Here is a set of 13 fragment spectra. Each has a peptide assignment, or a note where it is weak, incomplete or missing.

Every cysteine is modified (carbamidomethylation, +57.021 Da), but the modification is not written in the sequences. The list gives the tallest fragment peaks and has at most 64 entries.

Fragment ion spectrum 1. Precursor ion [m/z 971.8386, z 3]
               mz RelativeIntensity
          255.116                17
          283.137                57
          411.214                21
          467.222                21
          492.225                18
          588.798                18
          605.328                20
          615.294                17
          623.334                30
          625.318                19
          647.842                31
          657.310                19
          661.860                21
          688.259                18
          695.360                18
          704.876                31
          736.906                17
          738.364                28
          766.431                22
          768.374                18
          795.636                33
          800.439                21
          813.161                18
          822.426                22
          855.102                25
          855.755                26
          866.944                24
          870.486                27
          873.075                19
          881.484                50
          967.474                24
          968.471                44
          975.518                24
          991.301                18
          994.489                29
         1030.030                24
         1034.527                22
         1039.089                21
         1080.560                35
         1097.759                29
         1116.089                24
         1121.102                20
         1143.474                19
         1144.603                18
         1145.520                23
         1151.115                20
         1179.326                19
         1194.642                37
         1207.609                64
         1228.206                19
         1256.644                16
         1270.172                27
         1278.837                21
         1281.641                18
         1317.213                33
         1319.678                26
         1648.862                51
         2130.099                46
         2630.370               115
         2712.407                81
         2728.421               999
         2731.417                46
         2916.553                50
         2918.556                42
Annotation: 623.334 -> y5; 738.364 -> y6; 967.474 -> y8; 1080.560 -> y9; 704.876 -> y12++; 1030.030 -> y18++; 2130.099 -> y19; 2728.421 -> y25; 283.137 -> b3; 467.222 -> b5; 605.328 -> y5-H2O
Top candidate: NAPPSFAVAVTHEAISQLLQTDLSEFK, probability 0.90
Mods: none | Molecular formula: C131H205N33O42 | Intensity explained: 46% | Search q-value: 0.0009 | Neutral mass: 2912.494 Da

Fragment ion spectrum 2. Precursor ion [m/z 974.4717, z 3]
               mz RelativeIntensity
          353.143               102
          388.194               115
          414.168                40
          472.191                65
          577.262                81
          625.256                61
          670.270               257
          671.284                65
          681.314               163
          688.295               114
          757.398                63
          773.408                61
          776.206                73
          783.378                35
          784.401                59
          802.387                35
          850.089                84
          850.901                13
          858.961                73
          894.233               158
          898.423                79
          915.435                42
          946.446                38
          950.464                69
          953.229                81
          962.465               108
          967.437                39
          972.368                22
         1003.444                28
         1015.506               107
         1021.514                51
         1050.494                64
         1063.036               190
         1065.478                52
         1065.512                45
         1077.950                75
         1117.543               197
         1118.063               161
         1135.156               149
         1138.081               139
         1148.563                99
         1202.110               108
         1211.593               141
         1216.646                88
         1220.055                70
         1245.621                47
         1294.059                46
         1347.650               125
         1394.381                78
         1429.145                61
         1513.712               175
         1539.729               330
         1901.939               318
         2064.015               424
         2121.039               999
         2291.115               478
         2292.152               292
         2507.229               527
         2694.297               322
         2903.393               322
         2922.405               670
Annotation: 1117.543 -> y9; 1216.646 -> y10; 2064.015 -> y17; 2121.039 -> y18; 2291.115 -> y20; 2507.229 -> y22; 688.295 -> b6; 1901.939 -> b17; 388.194 -> y3-NH3; 1245.621 -> y22-NH3++; 783.378 -> b7-H2O; 1003.444 -> b9-H2O
Top candidate: EVWSEGLGYADVENRVPCKPETVMR, probability 0.90
Mods: only the fixed ones | Molecular formula: C126H197N35O41S2 | Intensity explained: 37% | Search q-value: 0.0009 | Neutral mass: 2920.393 Da

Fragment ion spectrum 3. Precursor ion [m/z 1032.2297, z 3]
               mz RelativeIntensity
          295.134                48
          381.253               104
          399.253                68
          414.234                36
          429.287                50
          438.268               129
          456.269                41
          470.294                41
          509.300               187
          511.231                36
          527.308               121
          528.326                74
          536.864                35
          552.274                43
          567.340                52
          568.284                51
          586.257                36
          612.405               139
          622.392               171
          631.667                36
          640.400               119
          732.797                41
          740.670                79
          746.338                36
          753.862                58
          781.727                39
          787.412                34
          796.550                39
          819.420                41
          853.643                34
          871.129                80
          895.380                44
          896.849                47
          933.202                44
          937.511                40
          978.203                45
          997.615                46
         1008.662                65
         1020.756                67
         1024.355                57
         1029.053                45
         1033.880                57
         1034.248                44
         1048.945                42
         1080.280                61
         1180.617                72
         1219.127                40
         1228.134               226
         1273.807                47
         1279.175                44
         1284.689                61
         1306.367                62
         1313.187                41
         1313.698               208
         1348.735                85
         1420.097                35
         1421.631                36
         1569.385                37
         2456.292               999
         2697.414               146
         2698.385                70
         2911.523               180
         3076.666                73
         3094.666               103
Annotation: 1228.134 -> y21++; 1284.689 -> y22++; 1313.187 -> y23++; 399.253 -> b4; 470.294 -> b5; 640.400 -> b7; 1219.127 -> y21-H2O++; 509.300 -> b6-H2O; 622.392 -> b7-H2O; 612.405 -> a7; 3094.666 -> parent
Top candidate: AITIAGIPQSIIECVKQICVVMLESPPK, probability 0.60
Neutral mass: 3093.667 Da

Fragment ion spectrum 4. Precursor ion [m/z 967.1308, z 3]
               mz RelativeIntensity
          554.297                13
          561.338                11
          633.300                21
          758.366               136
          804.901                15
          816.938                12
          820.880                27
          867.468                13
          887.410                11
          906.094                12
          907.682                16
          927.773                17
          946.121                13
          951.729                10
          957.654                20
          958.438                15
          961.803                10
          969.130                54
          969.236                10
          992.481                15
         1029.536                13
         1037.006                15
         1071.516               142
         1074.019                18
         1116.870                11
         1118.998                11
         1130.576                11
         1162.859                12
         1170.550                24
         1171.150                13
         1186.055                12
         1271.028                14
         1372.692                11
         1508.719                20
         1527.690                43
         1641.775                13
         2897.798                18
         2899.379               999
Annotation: 1029.536 -> y8; 1130.576 -> y9; 1372.692 -> y11; 1071.516 -> y17++; 1186.055 -> y19++; 758.366 -> b7; 992.481 -> b9; 633.300 -> b11++; 1527.690 -> b13; 820.880 -> b14++; 2899.379 -> parent
Top candidate: LATDKNDPHLCDFIETYYLSEQVK, probability 0.90
Mods: only the fixed ones | Molecular formula: C129H195N31O43S | Intensity explained: 77% | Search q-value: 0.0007 | Neutral mass: 2898.371 Da

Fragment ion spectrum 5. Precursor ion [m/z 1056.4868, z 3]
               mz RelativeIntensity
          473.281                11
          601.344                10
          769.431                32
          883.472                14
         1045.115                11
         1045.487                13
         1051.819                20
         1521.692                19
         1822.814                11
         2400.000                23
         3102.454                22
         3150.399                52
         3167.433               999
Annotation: 473.281 -> y4; 601.344 -> y5; 769.431 -> y7; 883.472 -> y8; 1521.692 -> b12; 1822.814 -> b15; 3167.433 -> parent
Top candidate: M[Oxidation]KGQCEKCQEILSVDCSTNNPAQANLR, probability 0.60
Neutral mass: 3166.439 Da

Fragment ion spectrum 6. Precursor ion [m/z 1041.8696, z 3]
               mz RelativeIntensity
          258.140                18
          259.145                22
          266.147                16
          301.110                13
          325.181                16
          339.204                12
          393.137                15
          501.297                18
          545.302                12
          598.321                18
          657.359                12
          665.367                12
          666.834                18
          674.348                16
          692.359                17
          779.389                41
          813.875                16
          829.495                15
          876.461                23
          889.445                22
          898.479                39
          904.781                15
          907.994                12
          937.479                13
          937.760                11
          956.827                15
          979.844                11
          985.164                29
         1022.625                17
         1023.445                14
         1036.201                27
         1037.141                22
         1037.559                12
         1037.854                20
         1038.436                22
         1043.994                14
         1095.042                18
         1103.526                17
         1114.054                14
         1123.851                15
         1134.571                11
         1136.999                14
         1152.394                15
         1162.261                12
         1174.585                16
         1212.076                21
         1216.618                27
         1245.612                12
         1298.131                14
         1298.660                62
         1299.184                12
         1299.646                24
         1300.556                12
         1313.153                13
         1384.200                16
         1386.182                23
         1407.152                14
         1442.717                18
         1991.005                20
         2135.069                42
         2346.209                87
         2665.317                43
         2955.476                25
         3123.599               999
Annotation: 898.479 -> y8; 1991.005 -> y18; 2135.069 -> y20; 1216.618 -> y23++; 1298.131 -> y24++; 1384.200 -> y26++; 985.164 -> y28+++; 692.359 -> b7; 779.389 -> b8; 876.461 -> b9; 339.204 -> b4-H2O; 674.348 -> b7-H2O; 1036.201 -> parent-NH3+++; 3123.599 -> parent
Top candidate: GISVTAYSPLGSPDRPSAKPEDPSLLEDPK, probability 0.90
Mods: none | Molecular formula: C137H219N35O48 | Intensity explained: 58% | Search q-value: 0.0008 | Neutral mass: 3122.587 Da

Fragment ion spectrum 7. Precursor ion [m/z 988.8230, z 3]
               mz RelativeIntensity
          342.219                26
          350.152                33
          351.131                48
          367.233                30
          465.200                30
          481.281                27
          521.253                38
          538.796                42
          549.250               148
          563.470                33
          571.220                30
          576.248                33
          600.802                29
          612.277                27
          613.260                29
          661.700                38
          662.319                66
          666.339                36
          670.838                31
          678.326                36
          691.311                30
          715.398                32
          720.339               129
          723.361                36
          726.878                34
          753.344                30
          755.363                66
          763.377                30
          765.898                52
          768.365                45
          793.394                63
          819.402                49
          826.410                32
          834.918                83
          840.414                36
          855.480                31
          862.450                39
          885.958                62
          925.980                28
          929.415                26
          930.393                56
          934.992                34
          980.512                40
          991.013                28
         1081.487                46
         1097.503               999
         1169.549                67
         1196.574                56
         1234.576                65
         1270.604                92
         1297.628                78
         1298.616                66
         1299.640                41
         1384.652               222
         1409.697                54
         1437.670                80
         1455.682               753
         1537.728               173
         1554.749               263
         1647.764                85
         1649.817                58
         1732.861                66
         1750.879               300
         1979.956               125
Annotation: 929.415 -> y7; 465.200 -> y7++; 1097.503 -> y9; 549.250 -> y9++; 1196.574 -> y10; 1297.628 -> y11; 819.402 -> b8; 1169.549 -> b11; 1270.604 -> b12; 1384.652 -> b13; 1455.682 -> b14; 1554.749 -> b15; 1409.697 -> y26-NH3++; 1437.670 -> b14-H2O; 1537.728 -> b15-NH3; 1649.817 -> b16-H2O; 1750.879 -> b17-H2O; 925.980 -> b18-NH3++
Top candidate: ETAEAFLGHNVTNAVITVPAYFNDSQR, probability 0.90
Mods: none | Molecular formula: C131H198N36O43 | Intensity explained: 62% | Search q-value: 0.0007 | Neutral mass: 2963.447 Da

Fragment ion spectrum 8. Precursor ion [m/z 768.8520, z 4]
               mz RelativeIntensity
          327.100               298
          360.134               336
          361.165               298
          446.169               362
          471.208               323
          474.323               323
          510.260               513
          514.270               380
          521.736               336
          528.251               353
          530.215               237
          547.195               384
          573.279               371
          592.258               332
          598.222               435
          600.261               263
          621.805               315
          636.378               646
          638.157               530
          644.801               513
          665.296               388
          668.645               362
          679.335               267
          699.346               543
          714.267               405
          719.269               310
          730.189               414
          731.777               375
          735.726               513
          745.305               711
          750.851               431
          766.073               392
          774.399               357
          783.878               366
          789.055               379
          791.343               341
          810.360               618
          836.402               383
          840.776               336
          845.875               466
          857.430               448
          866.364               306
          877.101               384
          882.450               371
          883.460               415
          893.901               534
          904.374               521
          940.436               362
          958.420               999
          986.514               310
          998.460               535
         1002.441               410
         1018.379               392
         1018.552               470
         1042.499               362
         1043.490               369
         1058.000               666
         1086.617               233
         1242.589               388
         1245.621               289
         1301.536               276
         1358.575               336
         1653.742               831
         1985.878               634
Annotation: 636.378 -> y5; 882.450 -> y7; 1042.499 -> y8; 521.736 -> y8++; 1242.589 -> y10; 621.805 -> y10++; 836.402 -> y14++; 1058.000 -> y18++; 958.420 -> b9; 866.364 -> b16++; 1653.742 -> y14-H2O; 883.460 -> y7 isotope
Top candidate: FAHPADSTMIDTNDNTVTVCMDYIKGR, probability 0.90
Mods: only the fixed ones | Molecular formula: C129H202N36O45S3 | Intensity explained: 23% | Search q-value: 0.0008 | Neutral mass: 3071.379 Da

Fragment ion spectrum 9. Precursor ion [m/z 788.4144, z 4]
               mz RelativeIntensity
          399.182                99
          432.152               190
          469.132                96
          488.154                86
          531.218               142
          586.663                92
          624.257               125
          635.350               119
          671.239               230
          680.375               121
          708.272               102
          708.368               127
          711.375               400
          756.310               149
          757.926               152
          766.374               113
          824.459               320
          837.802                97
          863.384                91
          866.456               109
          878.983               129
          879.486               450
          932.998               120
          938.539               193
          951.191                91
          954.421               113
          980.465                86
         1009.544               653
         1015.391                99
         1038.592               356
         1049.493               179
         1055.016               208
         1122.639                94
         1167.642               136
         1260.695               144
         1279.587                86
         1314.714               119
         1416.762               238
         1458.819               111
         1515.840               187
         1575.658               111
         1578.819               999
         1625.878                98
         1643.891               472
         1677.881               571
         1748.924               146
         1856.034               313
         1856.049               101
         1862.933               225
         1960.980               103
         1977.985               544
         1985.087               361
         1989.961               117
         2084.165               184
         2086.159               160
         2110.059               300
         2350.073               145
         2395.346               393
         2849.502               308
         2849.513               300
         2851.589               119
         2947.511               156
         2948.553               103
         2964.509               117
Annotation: 1009.544 -> y9; 1122.639 -> y10; 757.926 -> y14++; 1643.891 -> y15; 878.983 -> y16++; 1856.034 -> y17; 1985.087 -> y18; 2084.165 -> y19; 2395.346 -> y22; 2849.513 -> y26; 2964.509 -> y27; 399.182 -> b4; 756.310 -> b7; 954.421 -> b9; 1625.878 -> y15-H2O; 1416.762 -> y26-NH3++; 2947.511 -> y27-NH3; 624.257 -> b6-H2O; 1049.493 -> b10-H2O
Top candidate: SVDPENNPTLVEVLEGVVHLPETVHTAVR, probability 0.90
Mods: none | Molecular formula: C138H224N38O46 | Intensity explained: 33% | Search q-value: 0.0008 | Neutral mass: 3149.628 Da

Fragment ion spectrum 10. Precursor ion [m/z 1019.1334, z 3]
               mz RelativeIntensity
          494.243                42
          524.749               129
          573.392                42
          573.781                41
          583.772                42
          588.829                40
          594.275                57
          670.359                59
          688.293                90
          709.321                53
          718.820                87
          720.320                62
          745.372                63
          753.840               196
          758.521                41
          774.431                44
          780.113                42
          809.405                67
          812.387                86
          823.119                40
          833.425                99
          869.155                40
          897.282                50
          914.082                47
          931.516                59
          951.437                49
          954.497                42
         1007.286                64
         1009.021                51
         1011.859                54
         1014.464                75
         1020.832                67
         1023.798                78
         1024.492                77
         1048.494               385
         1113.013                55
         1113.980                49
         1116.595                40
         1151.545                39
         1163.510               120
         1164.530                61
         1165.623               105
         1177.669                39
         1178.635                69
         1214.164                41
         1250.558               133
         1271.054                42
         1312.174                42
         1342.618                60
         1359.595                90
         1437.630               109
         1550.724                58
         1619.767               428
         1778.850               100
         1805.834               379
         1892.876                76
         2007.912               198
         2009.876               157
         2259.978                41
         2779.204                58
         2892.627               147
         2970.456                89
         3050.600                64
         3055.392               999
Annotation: 709.321 -> y6; 951.437 -> y8; 1048.494 -> y9; 524.749 -> y9++; 1163.510 -> y10; 1250.558 -> y11; 718.820 -> y12++; 670.359 -> b6; 833.425 -> b7; 494.243 -> b9++; 753.840 -> b13++; 1619.767 -> b14; 1805.834 -> b15; 1892.876 -> b16; 2007.912 -> b17; 688.293 -> b12-H2O++; 3055.392 -> parent
Top candidate: FKEPPAYGPMCDILWSDPLEDFGNEK, probability 0.90
Mods: only the fixed ones | Molecular formula: C139H199N31O43S2 | Intensity explained: 55% | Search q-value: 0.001 | Neutral mass: 3054.378 Da

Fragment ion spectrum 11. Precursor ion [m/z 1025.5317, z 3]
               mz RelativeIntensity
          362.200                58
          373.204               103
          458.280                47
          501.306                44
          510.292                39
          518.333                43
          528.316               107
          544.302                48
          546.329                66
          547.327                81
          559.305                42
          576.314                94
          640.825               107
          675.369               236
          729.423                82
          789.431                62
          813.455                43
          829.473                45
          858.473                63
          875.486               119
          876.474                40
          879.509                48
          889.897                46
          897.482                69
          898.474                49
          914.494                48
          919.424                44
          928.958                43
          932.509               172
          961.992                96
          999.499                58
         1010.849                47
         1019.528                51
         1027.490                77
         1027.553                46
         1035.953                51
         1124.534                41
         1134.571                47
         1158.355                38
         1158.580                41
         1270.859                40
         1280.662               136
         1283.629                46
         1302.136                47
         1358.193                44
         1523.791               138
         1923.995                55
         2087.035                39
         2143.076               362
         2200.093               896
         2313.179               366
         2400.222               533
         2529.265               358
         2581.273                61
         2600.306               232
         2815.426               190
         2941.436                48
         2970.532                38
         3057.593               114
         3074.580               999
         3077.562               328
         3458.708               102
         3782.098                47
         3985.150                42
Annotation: 373.204 -> y3; 559.305 -> y5; 999.499 -> y9; 1280.662 -> y12; 640.825 -> y12++; 897.482 -> y17++; 961.992 -> y18++; 2143.076 -> y20; 2200.093 -> y21; 2313.179 -> y22; 2400.222 -> y23; 2529.265 -> y24; 2600.306 -> y25; 546.329 -> b5; 675.369 -> b6; 875.486 -> b8; 932.509 -> b9; 1302.136 -> b25++; 528.316 -> b5-H2O; 914.494 -> b9-H2O; 1134.571 -> b11-H2O; 518.333 -> a5; 1019.528 -> parent-H2O+++; 3074.580 -> parent
Top candidate: LFTLAESLGGYESLAELPAIMTHASVPEK, probability 0.90
Mods: none | Molecular formula: C139H220N32O44S | Intensity explained: 67% | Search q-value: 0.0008 | Neutral mass: 3073.573 Da

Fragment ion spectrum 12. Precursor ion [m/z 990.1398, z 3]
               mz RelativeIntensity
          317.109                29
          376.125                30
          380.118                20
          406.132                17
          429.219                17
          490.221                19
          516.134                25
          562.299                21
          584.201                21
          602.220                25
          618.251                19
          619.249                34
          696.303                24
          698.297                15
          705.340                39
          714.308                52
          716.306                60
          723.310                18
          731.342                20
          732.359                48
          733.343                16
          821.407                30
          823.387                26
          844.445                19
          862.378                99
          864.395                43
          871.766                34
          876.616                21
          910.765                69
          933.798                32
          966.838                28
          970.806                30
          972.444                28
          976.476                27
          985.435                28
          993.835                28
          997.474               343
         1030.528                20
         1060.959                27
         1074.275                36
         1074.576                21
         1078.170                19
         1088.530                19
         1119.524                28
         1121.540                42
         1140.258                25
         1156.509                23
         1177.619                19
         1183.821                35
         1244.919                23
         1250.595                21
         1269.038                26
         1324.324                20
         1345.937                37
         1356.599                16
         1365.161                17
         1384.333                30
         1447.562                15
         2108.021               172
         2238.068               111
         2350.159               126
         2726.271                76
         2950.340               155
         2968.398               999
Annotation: 562.299 -> y5; 821.407 -> y7; 997.474 -> y18++; 2238.068 -> y20; 1119.524 -> y20++; 2726.271 -> y24; 618.251 -> b5; 731.342 -> b6; 862.378 -> b7; 714.308 -> b6-NH3; 2968.398 -> parent; 429.219 -> MLPS internal
Top candidate: LENNM[Oxidation]LMLPSVRPEDAGTYVCTATNR, probability 0.90
Mods: oxidation on M5 | Molecular formula: C123H202N36O43S3 | Intensity explained: 50% | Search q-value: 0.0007 | Neutral mass: 2967.398 Da

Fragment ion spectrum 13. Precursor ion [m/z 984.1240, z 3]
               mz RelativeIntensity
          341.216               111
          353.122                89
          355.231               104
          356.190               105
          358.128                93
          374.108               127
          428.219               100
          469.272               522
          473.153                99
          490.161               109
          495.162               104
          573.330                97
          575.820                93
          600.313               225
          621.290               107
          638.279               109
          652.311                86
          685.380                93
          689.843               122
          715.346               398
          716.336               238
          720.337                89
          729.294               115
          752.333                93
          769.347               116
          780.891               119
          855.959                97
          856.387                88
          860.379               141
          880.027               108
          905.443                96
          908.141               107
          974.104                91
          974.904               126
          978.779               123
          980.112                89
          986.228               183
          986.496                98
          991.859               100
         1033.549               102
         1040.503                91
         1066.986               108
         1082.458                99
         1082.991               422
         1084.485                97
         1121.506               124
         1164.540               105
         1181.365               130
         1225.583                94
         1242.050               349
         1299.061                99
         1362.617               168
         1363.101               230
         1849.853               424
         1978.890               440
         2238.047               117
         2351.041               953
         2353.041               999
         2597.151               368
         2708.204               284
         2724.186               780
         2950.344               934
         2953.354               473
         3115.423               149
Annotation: 720.337 -> y6; 1849.853 -> y15; 1978.890 -> y16; 1082.991 -> y18++; 2351.041 -> y20; 2724.186 -> y23; 1362.617 -> y23++; 355.231 -> b3; 469.272 -> b4; 600.313 -> b5; 715.346 -> b6; 769.347 -> b7-NH3; 856.387 -> b8-NH3; 1084.485 -> b10-NH3; 2950.344 -> parent; 356.190 -> IQN internal
Top candidate: LIQNMDASVEPCTDFFKYACGGWLK, probability 0.90
Mods: only the fixed ones | Molecular formula: C132H196N32O39S3 | Intensity explained: 44% | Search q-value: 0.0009 | Neutral mass: 2949.350 Da

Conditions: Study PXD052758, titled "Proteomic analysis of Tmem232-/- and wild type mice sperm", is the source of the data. Taxon: Mus musculus. Sperm lysed in 8 M urea with protease inhibitors, sonicated, BCA-quantified, trypsin-digested, TMT-labelled; UPLC coupled to timsTOF Pro; MaxQuant search against UniProt mouse. Digested with trypsin. Measurements were performed with timsTOF Pro as the instrument. The peak lists were processed by MaxQuant, which moves fragments of known charge to their 1+ m/z.